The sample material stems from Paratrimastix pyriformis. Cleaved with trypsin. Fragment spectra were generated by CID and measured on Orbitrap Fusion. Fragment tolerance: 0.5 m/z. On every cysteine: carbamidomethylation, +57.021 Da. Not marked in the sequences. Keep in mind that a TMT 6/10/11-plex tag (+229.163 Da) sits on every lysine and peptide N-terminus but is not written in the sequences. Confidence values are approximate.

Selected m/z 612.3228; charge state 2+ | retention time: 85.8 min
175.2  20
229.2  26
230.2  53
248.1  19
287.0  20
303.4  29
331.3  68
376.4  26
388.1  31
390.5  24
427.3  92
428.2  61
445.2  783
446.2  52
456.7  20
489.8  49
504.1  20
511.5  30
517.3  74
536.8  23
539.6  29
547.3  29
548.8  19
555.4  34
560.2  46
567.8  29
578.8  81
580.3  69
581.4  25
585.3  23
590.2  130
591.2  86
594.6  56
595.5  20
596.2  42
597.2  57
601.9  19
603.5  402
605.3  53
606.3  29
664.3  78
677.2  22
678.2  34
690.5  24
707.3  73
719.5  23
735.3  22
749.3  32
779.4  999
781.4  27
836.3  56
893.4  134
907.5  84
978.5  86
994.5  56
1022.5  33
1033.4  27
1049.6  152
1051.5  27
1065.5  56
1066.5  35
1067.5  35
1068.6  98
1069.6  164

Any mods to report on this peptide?
No, nothing to report.

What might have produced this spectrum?
TWFDQAAR [almost certain]

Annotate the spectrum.
229.2 is y2-NH3+; 331.3 is b1+; 427.3 is y4-H2O+; 445.2 is y4+; 446.2 is y4+ isotope; 517.3 is b2+; 560.2 is y5+; 603.5 is parent-H2O++; 664.3 is b3+; 707.3 is y6+; 779.4 is b4+; 893.4 is y7+; 907.5 is b5+; 978.5 is b6+; 1049.6 is b7+

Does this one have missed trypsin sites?
No site was missed.